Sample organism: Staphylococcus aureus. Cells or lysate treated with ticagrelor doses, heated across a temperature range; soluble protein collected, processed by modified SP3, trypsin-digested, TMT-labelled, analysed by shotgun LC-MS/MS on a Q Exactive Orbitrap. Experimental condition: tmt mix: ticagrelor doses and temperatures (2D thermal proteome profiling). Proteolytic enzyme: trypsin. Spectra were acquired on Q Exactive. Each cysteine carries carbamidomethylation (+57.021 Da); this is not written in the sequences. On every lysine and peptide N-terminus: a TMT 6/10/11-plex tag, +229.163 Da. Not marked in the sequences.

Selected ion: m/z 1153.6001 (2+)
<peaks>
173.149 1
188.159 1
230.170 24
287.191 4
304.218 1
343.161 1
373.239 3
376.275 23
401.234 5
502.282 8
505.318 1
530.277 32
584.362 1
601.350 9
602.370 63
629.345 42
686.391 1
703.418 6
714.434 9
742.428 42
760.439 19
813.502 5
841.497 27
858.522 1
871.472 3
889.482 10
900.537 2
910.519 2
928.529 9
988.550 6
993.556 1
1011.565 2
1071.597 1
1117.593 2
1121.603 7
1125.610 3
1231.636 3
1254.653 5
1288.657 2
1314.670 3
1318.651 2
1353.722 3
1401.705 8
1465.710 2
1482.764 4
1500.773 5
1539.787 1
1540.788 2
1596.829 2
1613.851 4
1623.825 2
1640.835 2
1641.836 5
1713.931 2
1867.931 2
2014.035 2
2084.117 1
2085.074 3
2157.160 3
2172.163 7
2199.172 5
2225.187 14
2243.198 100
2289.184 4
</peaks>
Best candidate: GNEVIVSM[+15.9949]NEVEGTPEK
Estimated confidence: 99%
Next best: nothing close
Mods: oxidation on M8
Elemental formula: C92[13C]8H166N22[15N]2O35S
Monoisotopic mass: 2305.1877 Da
Precursor error: -0.9 ppm
Bond coverage: 16 of 16
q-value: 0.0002
Protein match: Pyruvate kinase (pyk, Q99TG5)
Protein positions: 87-103
Taxon: Staphylococcus aureus
Measured neutral mass: 2305.186 Da
Peak labels:
602.370,y3
629.345,b4
742.428,b5
530.277,b3
841.497,b6
230.170,tag ion
376.275,y1
760.439,y5
889.482,y6
601.350,a4
714.434,a5
928.529,b7
1401.705,y11-64
502.282,a3
1121.603,parent-64^2
703.418,y4
988.550,y7
401.234,b2
813.502,a6
1500.773,y12-64
1254.653,b10-64
1613.851,y13-64
287.191,b1
1482.764,b12-64
871.472,y6-18
1231.636,y9
1314.670,y10-64
1353.722,b11-64
373.239,a2
1125.610,b9-64
1117.593,y8
1640.835,b14-64
900.537,a7
910.519,b7-18
1011.565,b8-64
1465.710,y11
1318.651,b10
584.362,y3-18
686.391,y4-17
343.161,int NEV
505.318,y2
1539.787,b13-64